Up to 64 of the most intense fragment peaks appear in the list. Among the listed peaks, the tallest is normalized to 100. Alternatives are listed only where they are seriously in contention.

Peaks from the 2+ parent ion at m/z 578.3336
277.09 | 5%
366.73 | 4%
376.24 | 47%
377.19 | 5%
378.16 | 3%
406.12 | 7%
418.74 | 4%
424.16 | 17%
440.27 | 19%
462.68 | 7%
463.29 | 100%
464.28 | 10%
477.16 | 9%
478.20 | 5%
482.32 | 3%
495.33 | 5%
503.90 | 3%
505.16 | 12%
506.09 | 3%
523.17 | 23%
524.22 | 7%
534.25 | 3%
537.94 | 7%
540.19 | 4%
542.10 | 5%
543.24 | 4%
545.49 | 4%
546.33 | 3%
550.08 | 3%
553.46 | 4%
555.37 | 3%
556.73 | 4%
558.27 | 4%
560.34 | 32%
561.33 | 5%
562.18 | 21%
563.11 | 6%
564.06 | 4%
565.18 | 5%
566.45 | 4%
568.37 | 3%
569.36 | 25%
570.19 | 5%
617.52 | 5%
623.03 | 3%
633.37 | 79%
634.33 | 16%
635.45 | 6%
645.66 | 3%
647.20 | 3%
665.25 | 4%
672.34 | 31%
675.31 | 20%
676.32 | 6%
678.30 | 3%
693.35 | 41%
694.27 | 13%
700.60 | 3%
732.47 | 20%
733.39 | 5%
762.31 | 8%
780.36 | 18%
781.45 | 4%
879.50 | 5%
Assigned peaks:
376.24,y1 +K(tmt)
463.29,y2 +S
633.37,y4 +GL
732.47,y5 +V
879.50,y6 +F
440.27,y6^2+
277.09,b2 +EF
424.16,b3 +F
523.17,b4 +V
693.35,b6 +GL
780.36,b7 +S
406.12,b3-H2O
505.16,b4-H2O
562.18,b5-H2O
675.31,b6-H2O
762.31,b7-H2O
569.36,precursor-H2O^2+
377.19,y1 iso1
464.28,y2 iso1
506.09,b4-H2O iso1
524.22,b4 iso1
563.11,b5-H2O iso1
634.33,y4 iso1
676.32,b6-H2O iso1
694.27,b6 iso1
733.39,y5 iso1
781.45,b7 iso1
Leading candidate: EFFVGLSK(tmt)
P(correct): 98%
PTMs: a TMT 6/10/11-plex tag on K8; Matched intensity: 72%; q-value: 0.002; Observed mass: 1154.653 Da; Residues whose order the peaks leave open: E1-F2, G5-L6

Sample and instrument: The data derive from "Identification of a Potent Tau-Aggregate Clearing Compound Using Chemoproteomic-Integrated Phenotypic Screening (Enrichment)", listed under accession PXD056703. The sample was taken from Homo sapiens. Enzyme used for proteolysis: trypsin. These are CID spectra acquired on Orbitrap Fusion Lumos. MS2 resolution: low (0.5 m/z tolerance).